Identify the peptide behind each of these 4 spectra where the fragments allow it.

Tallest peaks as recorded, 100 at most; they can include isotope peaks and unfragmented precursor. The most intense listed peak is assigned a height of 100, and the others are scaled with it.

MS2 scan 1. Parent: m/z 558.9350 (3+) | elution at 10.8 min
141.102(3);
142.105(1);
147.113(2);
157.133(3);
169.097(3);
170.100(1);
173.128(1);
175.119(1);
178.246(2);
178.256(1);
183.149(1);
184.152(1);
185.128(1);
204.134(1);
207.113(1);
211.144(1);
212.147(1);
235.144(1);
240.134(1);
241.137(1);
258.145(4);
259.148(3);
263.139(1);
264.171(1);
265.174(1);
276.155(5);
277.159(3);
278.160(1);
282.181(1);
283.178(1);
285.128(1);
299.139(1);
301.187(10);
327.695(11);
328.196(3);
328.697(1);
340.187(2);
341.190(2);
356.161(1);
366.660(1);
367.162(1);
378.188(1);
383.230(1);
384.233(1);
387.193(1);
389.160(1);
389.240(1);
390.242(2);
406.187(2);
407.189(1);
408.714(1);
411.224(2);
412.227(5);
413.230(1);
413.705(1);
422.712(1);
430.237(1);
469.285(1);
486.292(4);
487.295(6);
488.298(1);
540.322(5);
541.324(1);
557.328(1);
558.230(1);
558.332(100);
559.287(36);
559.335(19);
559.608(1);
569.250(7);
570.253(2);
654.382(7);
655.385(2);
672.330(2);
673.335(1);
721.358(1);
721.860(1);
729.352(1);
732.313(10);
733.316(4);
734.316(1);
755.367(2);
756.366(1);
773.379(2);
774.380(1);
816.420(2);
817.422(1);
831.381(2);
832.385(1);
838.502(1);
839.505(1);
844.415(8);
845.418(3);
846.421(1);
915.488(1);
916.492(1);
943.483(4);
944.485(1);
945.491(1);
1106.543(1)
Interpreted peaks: 173.128 [a2], 175.119 [y1], 285.128 [y4^2], 366.660 [y5^2], 367.162 [y5^2 13C], 378.188 [b7-H2O^2], 387.193 [b7^2], 389.160 [y3-NH3], 406.187 [y3], 407.189 [y3 13C], 413.705 [b8-H2O^2], 422.712 [b8^2], 569.250 [y4], 570.253 [y4 13C], 672.330 [b6], 673.335 [b6 13C], 732.313 [y5], 733.316 [y5 13C], 734.316 [y5 13C2], 755.367 [b7-H2O], 756.366 [b7-H2O 13C], 773.379 [b7], 774.380 [b7 13C], 816.420 [a8], 817.422 [a8 13C], 831.381 [y6], 832.385 [y6 13C], 844.415 [b8], 845.418 [b8 13C], 846.421 [b8 13C2], 915.488 [a9], 916.492 [a9 13C], 943.483 [b9], 944.485 [b9 13C], 945.491 [b9 13C2], 1106.543 [b10]
Peptide matches:
1. SLRAEDTAVYYC[+57.0215]AR	firm, 99%
Cleavage: one end was not made by the enzyme | Residues the ladder does not order: S1-D6, C12-A13

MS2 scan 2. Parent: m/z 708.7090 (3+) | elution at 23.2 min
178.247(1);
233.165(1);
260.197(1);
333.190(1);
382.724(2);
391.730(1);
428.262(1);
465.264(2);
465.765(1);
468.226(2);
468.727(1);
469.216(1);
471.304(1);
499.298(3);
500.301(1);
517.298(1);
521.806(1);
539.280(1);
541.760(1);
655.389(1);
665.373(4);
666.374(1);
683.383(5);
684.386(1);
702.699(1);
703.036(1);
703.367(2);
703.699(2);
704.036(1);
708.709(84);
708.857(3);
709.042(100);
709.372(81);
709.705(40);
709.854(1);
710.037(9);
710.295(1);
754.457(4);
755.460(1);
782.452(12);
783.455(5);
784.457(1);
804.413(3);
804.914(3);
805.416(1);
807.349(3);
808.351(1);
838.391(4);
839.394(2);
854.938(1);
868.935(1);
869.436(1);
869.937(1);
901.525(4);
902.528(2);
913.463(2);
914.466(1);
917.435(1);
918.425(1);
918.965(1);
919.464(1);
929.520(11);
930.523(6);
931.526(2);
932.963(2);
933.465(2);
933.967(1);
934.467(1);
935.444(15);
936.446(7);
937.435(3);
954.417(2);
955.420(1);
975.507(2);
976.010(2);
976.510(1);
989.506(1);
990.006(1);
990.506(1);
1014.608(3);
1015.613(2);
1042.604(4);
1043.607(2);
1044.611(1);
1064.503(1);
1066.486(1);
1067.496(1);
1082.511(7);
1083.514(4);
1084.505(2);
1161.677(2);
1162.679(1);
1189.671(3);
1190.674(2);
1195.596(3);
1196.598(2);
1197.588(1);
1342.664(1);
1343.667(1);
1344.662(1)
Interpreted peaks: 260.197 [y2], 333.190 [b7-H2O^2], 382.724 [b8-H2O^2], 391.730 [b8^2], 428.262 [b4], 465.264 [b9^2], 465.765 [b9^2 13C], 468.226 [y8^2], 468.727 [y8^2 13C], 471.304 [a5], 499.298 [b5], 500.301 [b5 13C], 517.298 [y4], 521.806 [b10^2], 541.760 [y9^2], 655.389 [a7], 665.373 [b7-H2O], 666.374 [b7-H2O 13C], 683.383 [b7], 684.386 [b7 13C], 702.699 [precursor-H2O^3], 703.036 [precursor-NH3^3], 703.367 [precursor-NH3^3 13C], 703.699 [precursor-NH3^3 13C2], 704.036 [precursor-NH3^3 13C3], 708.709 [precursor^3], 709.042 [precursor^3 13C], 709.372 [precursor^3 13C2], 709.705 [precursor^3 13C3], 754.457 [a8], 755.460 [a8 13C], 782.452 [b8], 783.455 [b8 13C], 784.457 [b8 13C2], 804.413 [b15^2], 804.914 [b15^2 13C], 805.416 [b15^2 13C2], 838.391 [y7], 839.394 [y7 13C], 868.935 [b16^2], 869.436 [b16^2 13C], 869.937 [b16^2 13C2], 901.525 [a9], 902.528 [a9 13C], 917.435 [y8-H2O], 918.425 [y8-NH3], 929.520 [b9], 930.523 [b9 13C], 931.526 [b9 13C2], 932.963 [b17^2], 933.465 [b17^2 13C], 933.967 [b17^2 13C2], 934.467 [b17^2 13C3], 935.444 [y8], 936.446 [y8 13C], 975.507 [y18-H2O^2], 976.010 [y18-H2O^2 13C], 976.510 [y18-H2O^2 13C2], 989.506 [b18^2], 990.006 [b18^2 13C], 990.506 [b18^2 13C2], 1014.608 [a10], 1015.613 [a10 13C], 1042.604 [b10], 1043.607 [b10 13C], 1044.611 [b10 13C2], 1064.503 [y9-H2O], 1082.511 [y9], 1083.514 [y9 13C], 1161.677 [a11], 1162.679 [a11 13C], 1189.671 [b11], 1190.674 [b11 13C], 1195.596 [y10], 1196.598 [y10 13C], 1342.664 [y11], 1343.667 [y11 13C], 1344.662 [y11 13C2]
Peptide matches:
1. RTVAAPSVFIFPPSDEQLK plus a sodium ion in place of a proton (+21.982 Da), site not determined	good, 90%
Protein's organism: Homo sapiens

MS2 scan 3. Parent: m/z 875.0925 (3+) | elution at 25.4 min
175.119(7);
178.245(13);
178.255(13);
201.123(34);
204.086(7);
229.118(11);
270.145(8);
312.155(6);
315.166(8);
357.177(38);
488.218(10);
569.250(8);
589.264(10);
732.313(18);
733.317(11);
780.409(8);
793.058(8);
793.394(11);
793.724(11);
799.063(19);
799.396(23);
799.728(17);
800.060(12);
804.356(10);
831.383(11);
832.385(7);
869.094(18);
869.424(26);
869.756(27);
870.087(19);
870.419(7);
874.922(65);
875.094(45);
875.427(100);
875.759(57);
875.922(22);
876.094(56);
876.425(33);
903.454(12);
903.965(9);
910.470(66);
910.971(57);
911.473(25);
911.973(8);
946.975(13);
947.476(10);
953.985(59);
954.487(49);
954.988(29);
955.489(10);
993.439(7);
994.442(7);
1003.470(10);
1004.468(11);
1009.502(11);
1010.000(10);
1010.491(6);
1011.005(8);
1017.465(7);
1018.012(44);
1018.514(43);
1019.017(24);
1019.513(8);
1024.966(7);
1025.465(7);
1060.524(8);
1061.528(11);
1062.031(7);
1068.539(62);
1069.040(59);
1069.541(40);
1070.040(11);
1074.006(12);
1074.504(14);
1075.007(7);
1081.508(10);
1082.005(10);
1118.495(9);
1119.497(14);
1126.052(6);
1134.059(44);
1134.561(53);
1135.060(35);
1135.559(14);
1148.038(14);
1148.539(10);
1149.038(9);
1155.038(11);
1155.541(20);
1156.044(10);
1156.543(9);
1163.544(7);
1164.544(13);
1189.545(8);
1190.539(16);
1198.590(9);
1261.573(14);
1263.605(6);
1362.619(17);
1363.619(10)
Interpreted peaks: 175.119 [y1], 312.155 [b3-NH3], 569.250 [y4], 732.313 [y5], 733.317 [y5 13C], 831.383 [y6], 832.385 [y6 13C], 1003.470 [y8], 1004.468 [y8 13C], 1018.012 [b18-H2O^2], 1018.514 [b18-H2O^2 13C], 1019.017 [b18-H2O^2 13C2], 1019.513 [b18-H2O^2 13C3], 1189.545 [y10], 1190.539 [y10 13C]
Peptide matches:
1. NTLYLQMNNLRAEGTAVYYC[+57.0215]AR via the M+2 peak	tentative, 45%
2. NTLYLQMN[+0.9840]NLRAEGTAVYYC[+57.0215]AR via the M+1 peak	speculative, 20%
3. NTLYLQMNN[+0.9840]LRAEGTAVYYC[+57.0215]AR via the M+1 peak	speculative, 15%
4. NTLYLQ[+0.9840]MNNLRAEGTAVYYC[+57.0215]AR via the M+1 peak	speculative, 5%
Protein's organism: Homo sapiens
Likely interfering peptide: DIQMTQSPSTLSASVGDRVTITC[+57.0215]R/3 at m/z 875.10, with 229.118 [b2], 357.177 [b3], 488.218 [b4], 589.264 [b5], 804.356 [b7]

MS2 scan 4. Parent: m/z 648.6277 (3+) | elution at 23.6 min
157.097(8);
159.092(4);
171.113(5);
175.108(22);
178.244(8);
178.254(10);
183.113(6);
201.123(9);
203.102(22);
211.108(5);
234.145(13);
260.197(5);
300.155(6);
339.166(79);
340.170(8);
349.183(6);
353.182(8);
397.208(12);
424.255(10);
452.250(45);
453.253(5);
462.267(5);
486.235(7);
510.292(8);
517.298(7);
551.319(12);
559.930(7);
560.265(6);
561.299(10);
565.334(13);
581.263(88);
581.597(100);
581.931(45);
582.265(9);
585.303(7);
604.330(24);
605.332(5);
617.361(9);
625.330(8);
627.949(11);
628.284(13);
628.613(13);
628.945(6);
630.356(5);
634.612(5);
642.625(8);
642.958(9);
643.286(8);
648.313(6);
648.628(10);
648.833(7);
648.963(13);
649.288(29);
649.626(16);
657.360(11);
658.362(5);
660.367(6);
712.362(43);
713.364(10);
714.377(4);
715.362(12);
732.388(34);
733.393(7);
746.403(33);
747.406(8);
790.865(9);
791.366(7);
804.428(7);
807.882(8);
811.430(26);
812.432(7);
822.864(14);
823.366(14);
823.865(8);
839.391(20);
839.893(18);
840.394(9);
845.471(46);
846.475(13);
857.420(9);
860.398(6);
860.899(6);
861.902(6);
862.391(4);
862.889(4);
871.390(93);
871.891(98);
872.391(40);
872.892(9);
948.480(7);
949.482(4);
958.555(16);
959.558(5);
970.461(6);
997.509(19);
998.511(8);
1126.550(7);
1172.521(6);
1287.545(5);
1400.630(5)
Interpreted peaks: 175.108 [a2], 203.102 [b2], 234.145 [y2], 300.155 [b3], 397.208 [b4], 510.292 [y4], 581.263 [y15^3], 581.597 [y15^3 13C], 581.931 [y15^3 13C2], 582.265 [y15^3 13C3], 642.625 [precursor-H2O^3], 642.958 [precursor-H2O^3 13C], 648.628 [precursor^3], 648.963 [precursor^3 13C], 657.360 [y5], 658.362 [y5 13C], 790.865 [y14-CH4SO^2], 791.366 [y14-CH4SO^2 13C], 804.428 [y6], 822.864 [y14^2], 823.366 [y14^2 13C], 823.865 [y14^2 13C2], 839.391 [y15-CH4SO^2], 839.893 [y15-CH4SO^2 13C], 840.394 [y15-CH4SO^2 13C2], 862.391 [y15-H2O^2], 862.889 [y15-H2O^2 13C], 871.390 [y15^2], 871.891 [y15^2 13C], 872.391 [y15^2 13C2], 872.892 [y15^2 13C3], 948.480 [y8], 949.482 [y8 13C], 1172.521 [y10], 1287.545 [y11], 1400.630 [y12]
Peptide matches:
1. TTPPM[+15.9949]LDSDGSFFLYSK with a sodium ion in place of a proton (+21.982 Da); the site is not settled	good, 90%

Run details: Sampled organism(s): Homo sapiens. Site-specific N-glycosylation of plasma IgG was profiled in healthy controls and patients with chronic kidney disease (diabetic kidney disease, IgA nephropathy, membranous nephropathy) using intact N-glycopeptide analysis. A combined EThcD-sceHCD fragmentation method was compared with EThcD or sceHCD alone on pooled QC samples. Proteins were digested with trypsin. For these measurements the instrument was Orbitrap Fusion Lumos and fragmentation was done by HCD.